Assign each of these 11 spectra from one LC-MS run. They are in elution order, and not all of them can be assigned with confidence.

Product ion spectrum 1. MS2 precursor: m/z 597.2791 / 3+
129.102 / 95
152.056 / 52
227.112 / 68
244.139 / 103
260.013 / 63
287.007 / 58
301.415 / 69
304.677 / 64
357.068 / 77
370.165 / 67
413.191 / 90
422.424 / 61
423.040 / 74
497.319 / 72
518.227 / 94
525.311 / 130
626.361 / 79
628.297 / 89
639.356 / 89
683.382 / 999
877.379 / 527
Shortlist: {"SRPLATGPSS(+79.97)QSHQEK": "possible, 40%", "SRPLATGPS(+79.97)SQSHQEK": "unlikely, 35%", "SRPLATGPSSQS(+79.97)HQEK": "unlikely, 15%"}
Explained peaks (first sequence): y(1)-18 129.102 | b(2)-17 227.112 | b(2) 244.139 | b(6)-18^2+ 304.677 | y(6)-17^2+ 370.165 | y(7)-98^2+ 413.191 | a(5) 497.319 | b(5) 525.311 | b(6) 626.361 | y(5) 628.297 | b(7) 683.382

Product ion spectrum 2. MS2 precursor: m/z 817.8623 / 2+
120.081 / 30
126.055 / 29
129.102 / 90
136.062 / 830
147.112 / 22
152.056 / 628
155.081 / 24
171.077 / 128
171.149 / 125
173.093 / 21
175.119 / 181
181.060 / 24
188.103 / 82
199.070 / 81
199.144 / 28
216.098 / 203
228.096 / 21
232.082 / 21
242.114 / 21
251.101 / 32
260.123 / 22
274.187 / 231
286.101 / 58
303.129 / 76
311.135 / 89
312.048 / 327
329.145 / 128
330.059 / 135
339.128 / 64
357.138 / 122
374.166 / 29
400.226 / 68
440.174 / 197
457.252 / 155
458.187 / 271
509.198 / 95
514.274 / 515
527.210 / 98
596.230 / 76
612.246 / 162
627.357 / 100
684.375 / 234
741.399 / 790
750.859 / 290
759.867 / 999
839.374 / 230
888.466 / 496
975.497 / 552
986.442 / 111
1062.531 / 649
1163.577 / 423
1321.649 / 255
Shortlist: {"QSSATSSFGGLGGGS(+79.97)VR": "confident, 99%"}
Explained peaks: imm. F 120.081 | int AT-18 155.081 | int AT 173.093 | y(1) 175.119 | a(2) 188.103 | b(2)-17 199.070 | b(2) 216.098 | int SAT-18 242.114 | int SAT 260.123 | y(2) 274.187 | b(3)-17 286.101 | b(3) 303.129 | b(4)-17 357.138 | b(4) 374.166 | y(4)-98 400.226 | y(5)-98 457.252 | b(5)-17 458.187 | y(6)-98 514.274 | y(6) 612.246 | y(7)-98 627.357 | y(8)-98 684.375 | y(9)-98 741.399 | y(9) 839.374 | y(10)-98 888.466 | y(11)-98 975.497 | y(10) 986.442 | y(12)-98 1062.531 | y(13)-98 1163.577 | y(15)-98 1321.649

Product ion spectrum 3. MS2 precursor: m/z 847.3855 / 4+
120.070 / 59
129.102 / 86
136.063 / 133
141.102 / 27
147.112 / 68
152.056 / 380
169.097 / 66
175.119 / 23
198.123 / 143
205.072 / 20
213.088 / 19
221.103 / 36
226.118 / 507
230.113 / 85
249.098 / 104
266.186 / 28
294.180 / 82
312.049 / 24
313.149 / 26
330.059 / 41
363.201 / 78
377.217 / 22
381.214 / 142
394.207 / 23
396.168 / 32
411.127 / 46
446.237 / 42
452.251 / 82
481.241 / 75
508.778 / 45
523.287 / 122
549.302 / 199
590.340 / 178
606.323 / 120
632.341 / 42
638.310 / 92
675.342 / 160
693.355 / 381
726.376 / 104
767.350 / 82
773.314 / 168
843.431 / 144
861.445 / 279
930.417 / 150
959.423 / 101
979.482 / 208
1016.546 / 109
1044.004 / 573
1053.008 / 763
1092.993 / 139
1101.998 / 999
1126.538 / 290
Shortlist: {"TQT(+79.97)PPVSPAPQPTEERLPSS(+79.97)PVYEDAASFK": "likely, 75%", "TQT(+79.97)PPVSPAPQPTEERLPS(+79.97)SPVYEDAASFK": "unlikely, 15%"}
Explained peaks (first sequence): y(1)-18 129.102 | int PA-28 141.102 | y(1) 147.112 | int PA 169.097 | int PQ-28 198.123 | b(2)-17 213.088 | int PQ 226.118 | b(2) 230.113 | y(2) 294.180 | b(3)-98 313.149 | y(3)-18 363.201 | y(3) 381.214 | int PAPQ 394.207 | b(3) 411.127 | y(4) 452.251 | y(5) 523.287 | int PPVSPA 549.302 | b(6)-98 606.323 | y(6) 638.310 | b(7)-98 693.355 | int PTEERL 726.376 | y(7) 767.350 | b(7)-18 773.314 | b(9)-98 861.445 | y(8) 930.417 | b(9) 959.423 | y(19)-98^2+ 1053.008 | y(19)-18^2+ 1092.993 | y(19)^2+ 1101.998 | y(10) 1126.538

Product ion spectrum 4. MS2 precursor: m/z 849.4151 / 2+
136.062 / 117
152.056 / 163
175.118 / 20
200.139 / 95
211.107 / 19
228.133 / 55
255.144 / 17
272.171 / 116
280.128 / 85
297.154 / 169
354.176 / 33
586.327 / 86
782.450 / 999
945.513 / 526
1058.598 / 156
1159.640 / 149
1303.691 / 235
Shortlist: {"NLS(+79.97)GSTLYPVSNIPR": "confident, 98%"}
Explained peaks: y(1) 175.118 | a(2) 200.139 | b(2)-17 211.107 | b(2) 228.133 | y(2)-17 255.144 | y(2) 272.171 | b(3)-98 297.154 | b(4)-98 354.176 | y(5) 586.327 | y(7) 782.450 | y(8) 945.513 | y(9) 1058.598 | y(10) 1159.640 | y(12) 1303.691

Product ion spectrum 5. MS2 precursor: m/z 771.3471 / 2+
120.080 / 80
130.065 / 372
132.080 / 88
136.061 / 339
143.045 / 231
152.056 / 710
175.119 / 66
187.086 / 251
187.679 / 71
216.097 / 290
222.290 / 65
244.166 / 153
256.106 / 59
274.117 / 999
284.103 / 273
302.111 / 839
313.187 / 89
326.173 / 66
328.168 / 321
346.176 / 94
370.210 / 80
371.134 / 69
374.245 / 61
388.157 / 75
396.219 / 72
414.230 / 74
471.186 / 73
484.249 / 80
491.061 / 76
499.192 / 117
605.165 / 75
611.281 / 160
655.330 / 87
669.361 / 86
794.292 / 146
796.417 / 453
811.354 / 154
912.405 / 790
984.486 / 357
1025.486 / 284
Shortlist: {"DWSQITAEVTS(+79.97)PK": "confident, 98%"}
Explained peaks: int SQ 216.097 | y(2) 244.166 | a(2) 274.117 | b(2)-18 284.103 | b(2) 302.111 | y(3)-98 313.187 | b(3)-18 371.134 | y(4)-98 414.230 | b(4)-18 499.192 | y(5) 611.281 | y(7) 811.354 | y(8) 912.405 | y(9) 1025.486

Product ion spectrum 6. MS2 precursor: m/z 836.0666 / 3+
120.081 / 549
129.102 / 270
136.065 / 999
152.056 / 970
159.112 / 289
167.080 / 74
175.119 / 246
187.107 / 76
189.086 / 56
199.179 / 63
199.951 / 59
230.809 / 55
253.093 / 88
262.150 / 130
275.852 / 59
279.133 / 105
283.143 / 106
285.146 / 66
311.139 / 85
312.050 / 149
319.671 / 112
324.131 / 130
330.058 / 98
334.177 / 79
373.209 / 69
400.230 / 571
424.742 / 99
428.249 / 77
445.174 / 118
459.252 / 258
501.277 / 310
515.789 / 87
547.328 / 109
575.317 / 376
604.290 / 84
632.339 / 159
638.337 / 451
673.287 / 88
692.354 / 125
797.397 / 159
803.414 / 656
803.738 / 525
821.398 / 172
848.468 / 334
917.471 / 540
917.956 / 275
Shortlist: {"KGLEFPMTDLDMLS(+79.97)PIHTPQR": "confident, 99%"}
Explained peaks: imm. F 120.081 | y(1) 175.119 | y(5)^2+ 319.671 | y(3) 400.230 | y(7)^2+ 424.742 | b(4) 428.249 | int PMTD 445.174 | y(8)-98^2+ 459.252 | y(4) 501.277 | y(9)-98^2+ 515.789 | b(5) 575.317 | y(5) 638.337 | int PMTDLD 673.287 | b(7) 803.414 | y(7) 848.468

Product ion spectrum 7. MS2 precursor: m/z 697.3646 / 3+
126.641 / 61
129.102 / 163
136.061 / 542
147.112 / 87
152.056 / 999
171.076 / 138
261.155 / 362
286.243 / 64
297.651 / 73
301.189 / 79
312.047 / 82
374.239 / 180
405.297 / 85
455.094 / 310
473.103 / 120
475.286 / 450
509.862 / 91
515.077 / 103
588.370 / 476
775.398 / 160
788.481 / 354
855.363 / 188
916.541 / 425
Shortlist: {"KLS(+79.97)FTESLTSGASLLTLNK": "possible, 45%", "KLSFT(+79.97)ESLTSGASLLTLNK": "unlikely, 25%", "KLSFTES(+79.97)LTSGASLLTLNK": "unlikely, 15%", "something unlisted": "unlikely, 15%"}
Explained peaks (first sequence): y(1)-18 129.102 | y(1) 147.112 | y(2) 261.155 | y(3) 374.239 | y(4) 475.286 | y(5) 588.370 | b(7)-98 775.398 | y(7) 788.481 | b(7)-18 855.363 | y(9) 916.541

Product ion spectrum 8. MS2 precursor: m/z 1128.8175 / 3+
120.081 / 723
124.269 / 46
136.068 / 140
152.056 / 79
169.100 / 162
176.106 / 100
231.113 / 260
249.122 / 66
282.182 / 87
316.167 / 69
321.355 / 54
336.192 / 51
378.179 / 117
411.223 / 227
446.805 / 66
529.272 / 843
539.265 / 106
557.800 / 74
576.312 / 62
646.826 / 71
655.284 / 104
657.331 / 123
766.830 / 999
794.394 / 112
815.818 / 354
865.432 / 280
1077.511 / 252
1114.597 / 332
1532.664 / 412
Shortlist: {"FTFPALEEDVIYDDVPC(+57.02)ES(+79.97)PDAHQPGAER": "probable, 90%"}
Explained peaks: imm. F 120.081 | b(2)-18 231.113 | b(2) 249.122 | int PAL 282.182 | int FPA 316.167 | b(3)-18 378.179 | int PALE 411.223 | y(5) 529.272 | y(10)^2+ 539.265 | y(6) 657.331 | y(14)-98^2+ 766.830 | y(7) 794.394 | y(14)^2+ 815.818 | y(8) 865.432 | y(10) 1077.511 | y(14)-98 1532.664

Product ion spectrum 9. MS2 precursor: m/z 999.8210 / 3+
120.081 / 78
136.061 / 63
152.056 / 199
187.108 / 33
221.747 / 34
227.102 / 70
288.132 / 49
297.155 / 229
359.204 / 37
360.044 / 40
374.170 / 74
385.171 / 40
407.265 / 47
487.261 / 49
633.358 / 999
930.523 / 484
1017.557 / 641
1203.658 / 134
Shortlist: {"VSES(+79.97)PSPVTTNTPAQFASVSPTVPEFLK": "unlikely, 35%", "VSESPS(+79.97)PVTTNTPAQFASVSPTVPEFLK": "unlikely, 20%", "VSESPSPVTTNT(+79.97)PAQFASVSPTVPEFLK": "unlikely, 20%", "VS(+79.97)ESPSPVTTNTPAQFASVSPTVPEFLK": "unlikely, 5%", "something unlisted": "unlikely, 20%"}
Explained peaks (first sequence): imm. F 120.081 | b(2) 187.108 | int PE 227.102 | int PAQ 297.155 | int PEF 374.170 | b(4)-98 385.171 | y(3) 407.265 | y(5) 633.358 | y(8) 930.523 | y(9) 1017.557 | y(11) 1203.658

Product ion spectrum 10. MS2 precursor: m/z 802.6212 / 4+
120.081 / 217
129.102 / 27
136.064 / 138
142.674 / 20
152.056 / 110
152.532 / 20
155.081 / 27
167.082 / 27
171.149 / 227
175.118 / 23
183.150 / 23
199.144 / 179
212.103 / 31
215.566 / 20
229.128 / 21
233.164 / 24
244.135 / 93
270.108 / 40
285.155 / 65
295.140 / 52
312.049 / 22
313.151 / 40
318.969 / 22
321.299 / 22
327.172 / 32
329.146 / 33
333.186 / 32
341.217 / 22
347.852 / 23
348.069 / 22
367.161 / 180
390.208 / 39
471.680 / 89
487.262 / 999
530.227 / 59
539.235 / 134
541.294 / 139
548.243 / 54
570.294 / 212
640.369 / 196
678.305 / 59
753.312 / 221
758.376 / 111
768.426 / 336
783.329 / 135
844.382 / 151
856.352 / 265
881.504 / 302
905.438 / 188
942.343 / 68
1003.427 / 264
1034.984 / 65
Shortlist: {"VVLGDGVQLPPGDYSTT(+79.97)PGGTLFSTT(+79.97)PGGTR": "possible, 40%", "VVLGDGVQLPPGDYS(+79.97)TTPGGTLFSTT(+79.97)PGGTR": "unlikely, 20%", "VVLGDGVQLPPGDYST(+79.97)TPGGTLFSTT(+79.97)PGGTR": "unlikely, 10%", "VVLGDGVQLPPGDYSTT(+79.97)PGGTLFS(+79.97)TTPGGTR": "unlikely, 5%", "something unlisted": "unlikely, 25%"}
Explained peaks (first sequence): imm. F 120.081 | int PG 155.081 | a(2) 171.149 | y(1) 175.118 | b(2) 199.144 | int PGG 212.103 | y(5)^2+ 244.135 | int PGD 270.108 | int GVQ 285.155 | int PGGT 313.151 | int GDGV 329.146 | y(3) 333.186 | int VQL 341.217 | int PPGD 367.161 | y(4) 390.208 | y(5) 487.262 | int PPGDY 530.227 | b(6) 541.294 | y(6)-98 570.294 | b(7) 640.369 | y(8)-98 758.376 | b(8) 768.426 | y(8) 856.352 | b(9) 881.504 | y(9)-98 905.438 | y(9) 1003.427

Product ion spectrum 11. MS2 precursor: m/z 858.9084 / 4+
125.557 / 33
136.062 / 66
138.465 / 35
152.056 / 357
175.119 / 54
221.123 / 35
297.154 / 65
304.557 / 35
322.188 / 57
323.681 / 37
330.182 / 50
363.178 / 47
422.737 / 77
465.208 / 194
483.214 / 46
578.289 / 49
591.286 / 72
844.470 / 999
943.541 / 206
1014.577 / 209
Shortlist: {"SC(+57.02)SPS(+79.97)PVSPQVQPQAADTISDSVAVPASLLGMR": "unlikely, 15%", "SC(+57.02)S(+79.97)PSPVSPQVQPQAADTISDSVAVPASLLGMR": "unlikely, 15%", "SC(+57.02)SPSPVS(+79.97)PQVQPQAADTISDSVAVPASLLGMR": "unlikely, 15%", "S(+79.97)C(+57.02)SPSPVSPQVQPQAADTISDSVAVPASLLGMR": "unlikely, 5%", "something unlisted": "possible, 50%"}
Explained peaks (first sequence): y(1) 175.119 | int PQA 297.154 | y(6)-17^2+ 330.182 | y(3) 363.178 | y(8)^2+ 422.737 | y(8) 844.470 | y(9) 943.541 | y(10) 1014.577

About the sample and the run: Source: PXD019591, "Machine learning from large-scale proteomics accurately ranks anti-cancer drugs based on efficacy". Sample from Homo sapiens. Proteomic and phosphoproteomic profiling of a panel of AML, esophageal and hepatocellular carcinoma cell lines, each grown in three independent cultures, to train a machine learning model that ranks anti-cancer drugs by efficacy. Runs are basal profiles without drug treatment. Enzymatic digestion was performed using trypsin. MS instrument: Q Exactive Plus.